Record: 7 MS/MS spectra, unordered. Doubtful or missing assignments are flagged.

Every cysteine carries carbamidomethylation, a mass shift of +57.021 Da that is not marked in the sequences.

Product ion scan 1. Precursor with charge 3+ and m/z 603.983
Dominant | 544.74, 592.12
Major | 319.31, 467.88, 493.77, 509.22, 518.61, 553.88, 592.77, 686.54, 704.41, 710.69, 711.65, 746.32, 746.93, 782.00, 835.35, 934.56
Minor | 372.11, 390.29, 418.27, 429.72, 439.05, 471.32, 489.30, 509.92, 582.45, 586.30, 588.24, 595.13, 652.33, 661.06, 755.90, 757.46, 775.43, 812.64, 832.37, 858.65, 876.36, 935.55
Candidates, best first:
* (+26)-AALAHSEEVTASQVAATK (prob. 65%)
Precursor neutral mass: 1808.927 Da
What each peak is: 319.31 -> y(3) | 390.29 -> y(4) | 418.27 -> b(8)^2 | 439.05 -> y(9)^2 | 467.88 -> b(9)^2 | 471.32 -> y(5)-H2O | 489.30 -> y(5) | 518.61 -> b(10)^2 | 553.88 -> b(11)^2 | 661.06 -> y(13)^2 | 704.41 -> y(7) | 710.69 -> b(14)^2 | 746.32 -> b(15)^2 | 757.46 -> y(8)-H2O | 775.43 -> y(8) | 782.00 -> b(16)^2 | 832.37 -> b(17)^2 | 835.35 -> b(8) | 876.36 -> y(9) | 934.56 -> b(9) | 935.55 -> b(9)+i

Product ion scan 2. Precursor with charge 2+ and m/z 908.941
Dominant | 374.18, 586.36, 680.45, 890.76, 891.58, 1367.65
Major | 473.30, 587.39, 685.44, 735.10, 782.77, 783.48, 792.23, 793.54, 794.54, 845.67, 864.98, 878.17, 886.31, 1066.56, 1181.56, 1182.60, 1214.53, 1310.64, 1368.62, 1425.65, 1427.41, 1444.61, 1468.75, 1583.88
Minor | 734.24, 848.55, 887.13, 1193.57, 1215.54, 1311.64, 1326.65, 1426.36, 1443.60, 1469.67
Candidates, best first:
* FSNTGEDW(diox)YVLVGVAK (prob. 90%)
PTMs: dioxidation on W8; Chemical formula: C83H121N19O27; Monoisotopic mass: 1815.8679 Da; Bond coverage: 11 of 15; Precursor neutral mass: 1815.867 Da; Residues the ladder does not order: F1-S2, G13-K16
What each peak is: 374.18 -> y(4) | 473.30 -> y(5) | 586.36 -> y(6) | 587.39 -> y(6)+i | 685.44 -> y(7) | 734.24 -> b(7)-NH3 | 735.10 -> y(13)^2 | 782.77 -> y(14)-H2O^2 | 792.23 -> y(14)^2 | 848.55 -> y(8) | 1066.56 -> y(9) | 1181.56 -> y(10) | 1182.60 -> y(10)+i | 1310.64 -> y(11) | 1311.64 -> y(11)+i | 1326.65 -> b(11)-H2O | 1367.65 -> y(12) | 1368.62 -> y(12)+i | 1425.65 -> b(12)-H2O | 1443.60 -> b(12) | 1444.61 -> b(12)+i | 1468.75 -> y(13) | 1469.67 -> y(13)+i

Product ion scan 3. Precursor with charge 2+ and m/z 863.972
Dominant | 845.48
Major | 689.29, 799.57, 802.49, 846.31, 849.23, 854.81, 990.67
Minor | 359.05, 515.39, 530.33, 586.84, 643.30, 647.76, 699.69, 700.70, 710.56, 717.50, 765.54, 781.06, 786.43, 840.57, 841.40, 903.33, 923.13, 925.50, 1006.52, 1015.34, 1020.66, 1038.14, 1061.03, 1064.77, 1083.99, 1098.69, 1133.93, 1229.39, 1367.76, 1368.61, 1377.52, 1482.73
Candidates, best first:
* (+26)-VKEDENVPFLLVGNK (prob. 35%)
Precursor neutral mass: 1725.929 Da
What each peak is: 530.33 -> y(5) | 643.30 -> y(6) | 840.57 -> b(7) | 854.81 -> precursor-H2O^2

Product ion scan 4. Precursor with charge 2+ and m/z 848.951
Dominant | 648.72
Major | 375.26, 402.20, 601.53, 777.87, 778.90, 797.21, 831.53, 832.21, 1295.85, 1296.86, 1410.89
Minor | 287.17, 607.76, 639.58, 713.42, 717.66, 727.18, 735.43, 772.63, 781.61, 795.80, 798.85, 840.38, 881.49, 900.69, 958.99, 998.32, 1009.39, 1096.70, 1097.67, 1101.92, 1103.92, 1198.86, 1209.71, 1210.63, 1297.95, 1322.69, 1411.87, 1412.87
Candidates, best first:
* (ac)-LMDPPSNEAVLLSIR (prob. 85%)
PTMs: acetylation on the N-terminus; Chemical formula: C74H125N19O24S; Monoisotopic mass: 1695.8866 Da; Bond coverage: 8 of 14; Precursor neutral mass: 1695.887 Da; Residues the ladder does not order: L1-M2, S6-N7, E8-V10, S13-R15
What each peak is: 287.17 -> b(2) | 375.26 -> y(3) | 402.20 -> b(3) | 601.53 -> y(5) | 639.58 -> y(12)-H2O^2 | 648.72 -> y(12)^2 | 797.21 -> b(7) | 840.38 -> precursor-H2O^2 | 900.69 -> y(8) | 1096.70 -> b(10) | 1101.92 -> y(10) | 1198.86 -> y(11) | 1209.71 -> b(11) | 1295.85 -> y(12) | 1296.86 -> y(12)+i | 1322.69 -> b(12) | 1410.89 -> y(13) | 1411.87 -> y(13)+i

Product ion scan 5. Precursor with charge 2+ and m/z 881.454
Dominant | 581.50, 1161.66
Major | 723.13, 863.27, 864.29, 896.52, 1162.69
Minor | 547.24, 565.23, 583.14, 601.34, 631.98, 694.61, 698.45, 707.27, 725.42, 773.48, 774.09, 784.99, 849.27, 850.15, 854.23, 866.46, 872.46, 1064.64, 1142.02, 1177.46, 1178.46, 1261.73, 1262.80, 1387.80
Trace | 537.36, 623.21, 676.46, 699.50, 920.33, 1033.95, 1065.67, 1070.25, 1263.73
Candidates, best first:
* (ac)-SSTGPEPPAPTPLLAER (prob. 80%)
Precursor neutral mass: 1760.893 Da
What each peak is: 581.50 -> y(11)^2 | 583.14 -> b(6)-H2O | 601.34 -> b(6) or y(5) | 694.61 -> y(13)^2 | 698.45 -> y(6) | 699.50 -> y(6)+i | 723.13 -> y(14)^2 | 773.48 -> y(15)^2 | 866.46 -> b(9) | 872.46 -> precursor-H2O^2 | 896.52 -> y(8) | 1064.64 -> y(10) | 1065.67 -> y(10)+i | 1161.66 -> y(11) | 1162.69 -> y(11)+i

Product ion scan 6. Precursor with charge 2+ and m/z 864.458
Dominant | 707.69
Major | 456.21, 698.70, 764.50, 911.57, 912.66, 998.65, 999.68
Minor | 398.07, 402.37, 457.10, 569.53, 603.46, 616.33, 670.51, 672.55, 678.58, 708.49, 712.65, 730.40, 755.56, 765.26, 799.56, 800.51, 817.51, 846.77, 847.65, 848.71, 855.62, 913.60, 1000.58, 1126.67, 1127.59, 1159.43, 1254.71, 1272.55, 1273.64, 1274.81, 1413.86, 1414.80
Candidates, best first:
* ISNPW(kyn)QSPSGTLPALR (prob. 85%)
PTMs: oxidation to kynurenine on W5; Chemical formula: C76H122N22O24; Monoisotopic mass: 1726.9002 Da; Bond coverage: 8 of 15; Precursor neutral mass: 1726.901 Da; Residues the ladder does not order: I1-S2, P4-W5, P8-G10, P13-R16
What each peak is: 456.21 -> y(4) | 457.10 -> y(4)+i | 569.53 -> y(5) | 670.51 -> y(6) | 707.69 -> y(13)^2 | 730.40 -> b(6) | 755.56 -> y(14)-H2O^2 | 764.50 -> y(14)^2 | 799.56 -> b(7)-H2O | 817.51 -> b(7) | 855.62 -> precursor-H2O^2 | 911.57 -> y(9) | 912.66 -> y(9)+i | 998.65 -> y(10) | 1126.67 -> y(11) | 1127.59 -> y(11)+i | 1159.43 -> b(11) | 1254.71 -> b(12)-H2O | 1272.55 -> b(12) | 1273.64 -> b(12)+i | 1413.86 -> y(13)

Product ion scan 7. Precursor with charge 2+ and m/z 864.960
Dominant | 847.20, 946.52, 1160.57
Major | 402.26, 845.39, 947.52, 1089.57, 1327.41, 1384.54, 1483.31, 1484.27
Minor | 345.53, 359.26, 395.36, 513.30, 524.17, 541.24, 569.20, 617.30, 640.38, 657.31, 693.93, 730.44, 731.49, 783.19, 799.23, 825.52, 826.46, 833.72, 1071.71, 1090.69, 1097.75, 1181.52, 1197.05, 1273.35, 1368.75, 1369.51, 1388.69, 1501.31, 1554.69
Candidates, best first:
* VQLDLAE(me)TDLSQGVAR (prob. 90%)
PTMs: methylation on E7; Chemical formula: C73H125N21O27; Monoisotopic mass: 1727.9054 Da; Bond coverage: 10 of 15; Precursor neutral mass: 1727.905 Da; Residues the ladder does not order: V1-L3, D4-L5, S11-Q12, V14-A15
What each peak is: 402.26 -> y(4) | 513.30 -> y(5)-NH3 | 541.24 -> a(5) | 569.20 -> b(5) | 617.30 -> y(6) | 640.38 -> b(6) | 730.44 -> y(7) | 731.49 -> y(7)+i | 783.19 -> b(7) | 845.39 -> y(8) | 946.52 -> y(9) | 947.52 -> y(9)+i | 1089.57 -> y(10) | 1090.69 -> y(10)+i | 1160.57 -> y(11) | 1181.52 -> b(11)-H2O | 1327.41 -> b(12) | 1384.54 -> b(13) | 1388.69 -> y(13) | 1554.69 -> b(15)

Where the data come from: This sample is of Homo sapiens origin. Protease used: trypsin. Low-resolution MS/MS; allow 0.5 m/z on fragment masses.